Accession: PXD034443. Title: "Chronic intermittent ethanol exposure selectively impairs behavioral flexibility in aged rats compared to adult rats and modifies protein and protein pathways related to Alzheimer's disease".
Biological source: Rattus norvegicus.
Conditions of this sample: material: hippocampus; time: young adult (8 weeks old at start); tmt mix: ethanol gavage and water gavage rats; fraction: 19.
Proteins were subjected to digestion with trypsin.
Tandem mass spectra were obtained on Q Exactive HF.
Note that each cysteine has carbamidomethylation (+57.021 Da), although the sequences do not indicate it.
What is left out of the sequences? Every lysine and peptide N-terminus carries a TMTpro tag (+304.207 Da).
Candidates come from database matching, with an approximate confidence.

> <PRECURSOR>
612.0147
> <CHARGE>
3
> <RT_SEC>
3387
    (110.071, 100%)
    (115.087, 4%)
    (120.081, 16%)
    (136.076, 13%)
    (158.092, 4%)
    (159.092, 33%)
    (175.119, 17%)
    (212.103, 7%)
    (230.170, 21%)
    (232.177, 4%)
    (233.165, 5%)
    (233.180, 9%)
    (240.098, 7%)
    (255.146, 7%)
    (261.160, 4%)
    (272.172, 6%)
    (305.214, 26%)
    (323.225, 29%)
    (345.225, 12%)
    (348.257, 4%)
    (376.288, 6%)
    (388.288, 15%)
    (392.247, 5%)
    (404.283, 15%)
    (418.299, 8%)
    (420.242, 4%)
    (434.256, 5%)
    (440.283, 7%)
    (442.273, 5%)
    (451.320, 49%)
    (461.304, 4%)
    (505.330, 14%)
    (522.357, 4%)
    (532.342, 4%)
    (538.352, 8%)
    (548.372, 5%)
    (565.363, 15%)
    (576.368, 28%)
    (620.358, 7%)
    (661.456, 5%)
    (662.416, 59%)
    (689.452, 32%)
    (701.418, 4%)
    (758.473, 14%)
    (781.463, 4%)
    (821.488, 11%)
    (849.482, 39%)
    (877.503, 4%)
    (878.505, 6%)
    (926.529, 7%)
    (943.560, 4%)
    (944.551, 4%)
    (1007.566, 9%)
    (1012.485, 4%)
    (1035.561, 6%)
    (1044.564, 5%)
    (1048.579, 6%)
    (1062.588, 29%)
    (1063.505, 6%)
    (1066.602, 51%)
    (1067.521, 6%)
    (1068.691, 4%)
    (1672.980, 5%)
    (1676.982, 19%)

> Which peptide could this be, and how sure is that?
VTALCWHPNK
Confidence in the match: 0.99

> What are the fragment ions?
H immonium = 110.07; y3 = 662.42; y1 = 451.32; b5 = 849.48; W immonium = 159.09; b4 = 689.45; b3 = 576.37; whole tag = 305.21; y2 = 565.36; b1 = 404.28; b2 = 505.33; a5 = 821.49; a6 = 1007.57; int(PN) = 212.10; a1 = 376.29; b6 = 1035.56; a4 = 661.46; a3 = 548.37; y4-H2O = 781.46

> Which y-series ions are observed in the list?
y1, y2 and y3.